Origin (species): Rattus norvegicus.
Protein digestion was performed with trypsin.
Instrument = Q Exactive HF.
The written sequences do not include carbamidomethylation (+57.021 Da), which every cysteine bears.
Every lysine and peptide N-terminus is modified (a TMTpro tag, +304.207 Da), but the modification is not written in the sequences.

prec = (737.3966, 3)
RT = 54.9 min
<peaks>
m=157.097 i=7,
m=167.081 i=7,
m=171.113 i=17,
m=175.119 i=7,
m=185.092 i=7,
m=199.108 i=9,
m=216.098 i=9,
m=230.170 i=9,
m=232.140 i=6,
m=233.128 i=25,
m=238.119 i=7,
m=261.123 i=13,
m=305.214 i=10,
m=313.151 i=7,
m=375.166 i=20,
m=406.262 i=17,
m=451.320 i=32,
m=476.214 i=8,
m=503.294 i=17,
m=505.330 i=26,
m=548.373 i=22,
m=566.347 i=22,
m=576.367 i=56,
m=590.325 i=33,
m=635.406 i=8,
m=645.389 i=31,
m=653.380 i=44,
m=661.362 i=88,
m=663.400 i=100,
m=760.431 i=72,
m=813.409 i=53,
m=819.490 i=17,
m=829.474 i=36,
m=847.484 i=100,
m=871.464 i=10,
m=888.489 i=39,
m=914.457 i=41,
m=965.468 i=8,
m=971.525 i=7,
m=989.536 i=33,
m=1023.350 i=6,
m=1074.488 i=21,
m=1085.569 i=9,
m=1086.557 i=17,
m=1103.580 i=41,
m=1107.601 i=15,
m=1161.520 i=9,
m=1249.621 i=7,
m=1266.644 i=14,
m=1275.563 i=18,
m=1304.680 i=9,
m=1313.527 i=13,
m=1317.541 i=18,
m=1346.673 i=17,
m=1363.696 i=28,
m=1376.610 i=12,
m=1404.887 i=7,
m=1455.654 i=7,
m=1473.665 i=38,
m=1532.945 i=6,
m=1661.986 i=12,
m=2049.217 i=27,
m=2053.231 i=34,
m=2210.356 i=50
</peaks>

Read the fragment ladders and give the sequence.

The precursor sits at m/z 737.3966 with charge 3+, so the neutral mass is 2209.168 Da.

Beginning at water plus a proton (19.018), read the y ions from the C-terminus:
y1 175.119: +156.101 = R
y2 232.140: +57.021 = G
y? 503.294: +271.154 = an unread stretch
y? 590.325: +87.031 = S
y? 661.362: +71.037 = A
y? 760.431: +99.069 = V
y? 888.489: +128.058 = Q
y? 989.536: +101.047 = T
y? 1103.580: +114.044 = N
y? 1266.644: +163.064 = Y
y? 1363.696: +97.052 = P
Subtracting the last y ion from MH+: 846.48 = an unread stretch

b ions: N-terminus first, starting mass one proton (1.007):
b1 406.262: +405.255 = T with the terminal +304.21
b2 505.330: +99.068 = V
b3 576.367: +71.037 = A
b4 663.400: +87.033 = S
b6 847.484: +184.084 = perhaps P + S (order unknown)
b8 1107.601: +260.117 = perhaps L/I + M(+15.99), or P + Y (order unknown)

What the steps support is TVAS(184.084 Da)PYNTQVAS(271.154 Da)GR; they leave the rest open.

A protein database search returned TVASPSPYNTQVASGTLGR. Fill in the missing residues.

Gap 184.084 -> PS (184.085)
Gap 271.154 -> GTL (271.153)
Peptide mass: 2209.166 Da (calculated).

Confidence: very strong
Fragment ions: 847.484 is b6, 663.400 is b4, 661.362 is y7, 760.431 is y8, 576.367 is b3, 1103.580 is y11, 888.489 is y9, 829.474 is b6-H2O, 989.536 is y10, 590.325 is y6, 645.389 is b4-H2O, 1363.696 is y13, 505.330 is b2, 233.128 is int(PY-CO), 548.373 is a3, 375.166 is int(PYN), 819.490 is a6, 1086.557 is y11-NH3, 171.113 is int(VA), 503.294 is y5, 406.262 is b1, 1346.673 is y13-NH3, 1107.601 is b8, 1266.644 is y12, 261.123 is int(PY), 305.214 is tag ion, 871.464 is y9-NH3, 1085.569 is y11-H2O, 216.098 is int(NT), 1304.680 is b10-H2O, 635.406 is a4, 476.214 is int(PYNT), 167.081 is int(SP-H2O), 185.092 is int(SP), 175.119 is y1, 157.097 is int(SP-CO), 1249.621 is y12-NH3, 971.525 is y10-H2O, 232.140 is y2